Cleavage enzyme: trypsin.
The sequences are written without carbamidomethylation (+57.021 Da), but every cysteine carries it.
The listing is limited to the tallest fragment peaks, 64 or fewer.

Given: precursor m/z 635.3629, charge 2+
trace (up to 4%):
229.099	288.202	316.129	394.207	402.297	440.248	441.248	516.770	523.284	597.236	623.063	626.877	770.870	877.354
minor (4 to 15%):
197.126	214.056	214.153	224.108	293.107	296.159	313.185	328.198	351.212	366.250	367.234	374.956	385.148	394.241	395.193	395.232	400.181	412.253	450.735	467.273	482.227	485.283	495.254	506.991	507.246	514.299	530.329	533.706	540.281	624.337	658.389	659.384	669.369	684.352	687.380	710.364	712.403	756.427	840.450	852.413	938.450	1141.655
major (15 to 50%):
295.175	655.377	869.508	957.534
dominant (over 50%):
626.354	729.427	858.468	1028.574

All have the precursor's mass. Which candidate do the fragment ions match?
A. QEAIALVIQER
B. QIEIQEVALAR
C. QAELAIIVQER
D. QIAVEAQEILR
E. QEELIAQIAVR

Chosen: D (QIAVEAQEILR).

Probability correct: 99%
Peak labels:
1028.574 y9
858.468 y7
626.354 prec-H2O++
729.427 y6
957.534 y8
295.175 b3-H2O
658.389 y5
530.329 y4
313.185 b3
1141.655 y10
214.153 a2
852.413 b8-NH3
712.403 y6-NH3
840.450 y7-H2O
395.232 b4-NH3
296.159 b3-NH3
394.241 b4-H2O
412.253 b4
523.284 b5-H2O
288.202 y2